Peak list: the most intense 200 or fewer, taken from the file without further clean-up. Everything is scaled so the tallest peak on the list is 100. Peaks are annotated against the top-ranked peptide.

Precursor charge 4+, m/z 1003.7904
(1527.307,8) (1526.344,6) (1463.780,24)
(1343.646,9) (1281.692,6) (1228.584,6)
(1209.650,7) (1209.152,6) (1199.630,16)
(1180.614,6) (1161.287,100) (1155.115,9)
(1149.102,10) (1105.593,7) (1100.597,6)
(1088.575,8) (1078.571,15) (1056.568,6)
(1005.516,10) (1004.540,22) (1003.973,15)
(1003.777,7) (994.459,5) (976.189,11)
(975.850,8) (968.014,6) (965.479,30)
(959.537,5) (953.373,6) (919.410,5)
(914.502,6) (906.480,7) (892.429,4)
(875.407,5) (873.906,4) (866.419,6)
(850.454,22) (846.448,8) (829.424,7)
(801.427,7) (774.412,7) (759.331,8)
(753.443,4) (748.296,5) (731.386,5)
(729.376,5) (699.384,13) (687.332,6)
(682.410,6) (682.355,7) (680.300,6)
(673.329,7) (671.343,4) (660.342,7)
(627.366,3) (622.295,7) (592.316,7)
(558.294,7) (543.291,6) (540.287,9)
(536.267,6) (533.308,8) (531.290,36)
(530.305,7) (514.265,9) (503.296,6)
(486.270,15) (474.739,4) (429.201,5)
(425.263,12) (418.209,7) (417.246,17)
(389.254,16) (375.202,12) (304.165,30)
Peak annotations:
m/z 425.26: y3+
m/z 540.29: y4+
m/z 850.45: y8+
m/z 965.48: y9+
m/z 1078.57: y10+
m/z 774.41: y15++
m/z 1527.31: y30++
m/z 1161.29: y34+++
m/z 304.17: b3+
m/z 417.25: b4+
m/z 531.29: b5+
m/z 699.38: b7+
m/z 846.45: b8+
m/z 959.54: b9+
m/z 1088.58: b10+
m/z 1281.69: b25++
m/z 514.27: b5-NH3+
m/z 682.36: b7-NH3+
m/z 829.42: b8-NH3+
m/z 389.25: a4+
m/z 503.30: a5+
m/z 375.20: int. FIN
m/z 558.29: int. PAFIE
Call: GVFINPAFIEPFGLTLIEAGAHGLPTVATIN(deam)GGPVDIHR
Confidence: fairly high, 90%
Also possible: nothing close
Modifications: deamidation on N31
Error: +1.7 ppm
Explained intensity: 50%
Backbone bonds with an ion: 14 of 38
Observed mass: 4011.132 Da
Order not shown by the fragments: G1-F3, P6-A7, P11-L24, T26-T29, G32-V35, I37-R39

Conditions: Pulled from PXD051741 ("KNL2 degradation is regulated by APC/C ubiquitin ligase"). Biological source: Arabidopsis thaliana. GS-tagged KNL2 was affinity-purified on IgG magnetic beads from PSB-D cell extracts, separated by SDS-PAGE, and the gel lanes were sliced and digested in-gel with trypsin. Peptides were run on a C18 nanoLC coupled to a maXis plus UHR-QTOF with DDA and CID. The sample: extract: IgG bead affinity purification, in-gel tryptic digest. Protein digestion was performed with trypsin. The spectra were recorded on maXis.